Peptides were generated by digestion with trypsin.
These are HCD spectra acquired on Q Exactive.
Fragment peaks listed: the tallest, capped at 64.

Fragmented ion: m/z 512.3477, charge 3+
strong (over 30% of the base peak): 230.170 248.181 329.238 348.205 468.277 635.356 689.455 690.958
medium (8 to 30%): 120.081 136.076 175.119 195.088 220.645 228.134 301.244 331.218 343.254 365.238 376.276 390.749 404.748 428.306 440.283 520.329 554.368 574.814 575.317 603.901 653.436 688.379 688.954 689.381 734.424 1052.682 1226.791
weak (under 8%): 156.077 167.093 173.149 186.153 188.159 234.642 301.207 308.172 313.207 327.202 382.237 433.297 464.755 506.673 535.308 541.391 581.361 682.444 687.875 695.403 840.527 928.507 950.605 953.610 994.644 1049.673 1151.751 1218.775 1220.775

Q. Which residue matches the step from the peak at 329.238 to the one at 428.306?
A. It works out to 99.068, which fits valine (V) (residue mass 99.068).

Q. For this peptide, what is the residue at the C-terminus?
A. Lysine (K).

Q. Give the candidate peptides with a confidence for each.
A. (tmt)-VVINFK(tmt)K(tmt)
Posterior probability: 95%

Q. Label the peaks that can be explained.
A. y1 +K(tmt) (376.276), y4 +NFK(tmt) (994.644), y5(2+) +I (554.368), y6(2+) +V (603.901), b1 +(tmt)-V (329.238), b2 +V (428.306), b3 +I (541.391), a1 (301.244), parent-NH3(3+) (506.673), F immonium (120.081), intact tag (230.170)

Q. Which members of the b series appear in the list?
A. b1, b2 and b3.

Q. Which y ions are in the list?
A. y1, y4, y5 and y6.

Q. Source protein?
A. Cordon-bleu protein-like 1 (COBLL1, Q53SF7), residues 149 to 155.